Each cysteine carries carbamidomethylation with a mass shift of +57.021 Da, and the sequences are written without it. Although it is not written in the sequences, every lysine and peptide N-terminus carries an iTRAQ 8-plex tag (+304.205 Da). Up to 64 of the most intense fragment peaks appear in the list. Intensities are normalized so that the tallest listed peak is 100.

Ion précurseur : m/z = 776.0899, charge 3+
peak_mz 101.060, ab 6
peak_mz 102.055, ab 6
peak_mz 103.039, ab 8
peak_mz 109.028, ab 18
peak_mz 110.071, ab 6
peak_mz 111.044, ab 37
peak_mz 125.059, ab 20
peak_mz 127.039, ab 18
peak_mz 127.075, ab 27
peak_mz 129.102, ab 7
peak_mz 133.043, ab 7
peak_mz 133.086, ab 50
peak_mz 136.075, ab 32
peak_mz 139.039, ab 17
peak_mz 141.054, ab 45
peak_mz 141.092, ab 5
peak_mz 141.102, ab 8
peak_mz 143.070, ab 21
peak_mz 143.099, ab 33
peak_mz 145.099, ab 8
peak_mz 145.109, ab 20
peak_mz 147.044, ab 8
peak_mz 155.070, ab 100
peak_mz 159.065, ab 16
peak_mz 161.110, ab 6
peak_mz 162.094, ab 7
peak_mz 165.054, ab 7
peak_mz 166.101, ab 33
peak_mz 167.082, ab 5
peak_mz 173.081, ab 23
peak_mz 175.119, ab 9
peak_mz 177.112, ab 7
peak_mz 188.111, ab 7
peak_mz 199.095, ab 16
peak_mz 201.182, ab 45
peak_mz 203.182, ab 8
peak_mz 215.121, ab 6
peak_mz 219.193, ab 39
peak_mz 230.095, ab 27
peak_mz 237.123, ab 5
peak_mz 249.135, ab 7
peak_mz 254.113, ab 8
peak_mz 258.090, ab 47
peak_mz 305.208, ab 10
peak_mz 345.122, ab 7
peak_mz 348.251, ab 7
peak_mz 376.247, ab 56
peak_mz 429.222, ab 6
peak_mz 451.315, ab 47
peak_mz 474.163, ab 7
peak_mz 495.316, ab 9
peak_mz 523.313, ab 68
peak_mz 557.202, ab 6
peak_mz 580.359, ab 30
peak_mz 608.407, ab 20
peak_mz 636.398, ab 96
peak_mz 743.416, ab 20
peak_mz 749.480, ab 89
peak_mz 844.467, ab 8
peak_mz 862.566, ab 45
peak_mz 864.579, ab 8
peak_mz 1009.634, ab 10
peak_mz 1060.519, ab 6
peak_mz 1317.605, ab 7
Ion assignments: 451.315 is y1+ +K; 580.359 is y2+ +E; 743.416 is y3+ +Y; 844.467 is y4+ +T; 1317.605 is y8+; 376.247 is b1+ +A; 523.313 is b2+ +F; 636.398 is b3+ +I; 749.480 is b4+ +L; 862.566 is b5+ +L; 1009.634 is b6+ +F; 348.251 is a1+; 495.316 is a2+; 608.407 is a3+; 345.122 is internal PCS; 474.163 is internal PCSE; 102.055 is imm. E; 133.043 is imm. C(cam); 136.075 is imm. Y; 305.208 is whole tag
Hits: {"AFILLFPCSETYEK": 0.99}
Molecular formula: C95[13C]14H168N22[15N]2O29S
Monoisotopic mass: 2325.2540 Da
Mass error: -2.6 ppm
Protein's organism: Drosophila melanogaster
Observed mass: 2325.248 Da
Residues the ladder does not order: P7-E10

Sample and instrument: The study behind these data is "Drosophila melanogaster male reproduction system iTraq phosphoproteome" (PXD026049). This one is from Drosophila melanogaster. Protease: trypsin. Instrument used: Q Exactive HF. Fragmentation used: HCD.